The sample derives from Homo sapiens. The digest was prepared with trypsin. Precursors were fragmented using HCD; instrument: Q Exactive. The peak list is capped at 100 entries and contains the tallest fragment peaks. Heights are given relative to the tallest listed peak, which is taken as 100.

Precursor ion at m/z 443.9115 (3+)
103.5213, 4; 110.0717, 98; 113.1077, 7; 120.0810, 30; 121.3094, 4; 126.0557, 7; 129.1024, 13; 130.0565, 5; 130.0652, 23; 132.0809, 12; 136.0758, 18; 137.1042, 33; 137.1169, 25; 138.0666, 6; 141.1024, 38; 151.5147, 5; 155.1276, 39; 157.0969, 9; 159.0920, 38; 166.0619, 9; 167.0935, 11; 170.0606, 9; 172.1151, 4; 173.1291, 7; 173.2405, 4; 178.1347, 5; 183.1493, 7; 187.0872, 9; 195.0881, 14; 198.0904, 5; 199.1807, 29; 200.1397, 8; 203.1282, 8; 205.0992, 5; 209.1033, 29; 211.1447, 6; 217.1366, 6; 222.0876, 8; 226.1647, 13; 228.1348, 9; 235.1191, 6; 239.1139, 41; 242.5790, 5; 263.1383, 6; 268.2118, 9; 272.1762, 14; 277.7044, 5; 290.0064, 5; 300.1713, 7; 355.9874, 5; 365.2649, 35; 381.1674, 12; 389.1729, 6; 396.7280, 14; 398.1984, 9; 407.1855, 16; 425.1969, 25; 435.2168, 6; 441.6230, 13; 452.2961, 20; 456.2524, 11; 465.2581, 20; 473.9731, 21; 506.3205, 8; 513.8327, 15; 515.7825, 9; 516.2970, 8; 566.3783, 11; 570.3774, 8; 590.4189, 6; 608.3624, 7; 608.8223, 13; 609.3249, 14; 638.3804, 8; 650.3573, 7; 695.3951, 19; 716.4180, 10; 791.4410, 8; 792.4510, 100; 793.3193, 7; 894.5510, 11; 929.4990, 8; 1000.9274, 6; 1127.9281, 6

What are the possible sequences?
  IWTHPGWSPLK[Label:13C(6)15N(2)] 0.99

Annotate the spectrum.
792.45 is y7 | 110.07 is H immonium | 155.13 is y1 | 159.09 is W immonium | 365.26 is y3 | 137.12 is y1-H2O | 425.20 is int WTH | 465.26 is y8++ | 452.30 is y4 | 695.40 is y6 | 407.19 is int WTH-H2O | 609.32 is y10++ isotope | 272.18 is a2 | 396.73 is y7++ | 608.82 is y10++ | 456.25 is y8-H2O++ | 515.78 is y9++ | 268.21 is y2 | 638.38 is y5 | 300.17 is b2

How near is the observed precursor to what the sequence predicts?
Theoretical m/z 443.9113; mass error +0.4 ppm.

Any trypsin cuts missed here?
No site was missed.

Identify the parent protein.
U4/U6 small nuclear ribonucleoprotein Prp4 (PRPF4, O43172), residues 476 to 486.

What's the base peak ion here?
m/z 792.4510 is due to y7, that is, the last 7 residues (PGWSPLK), charge 1+.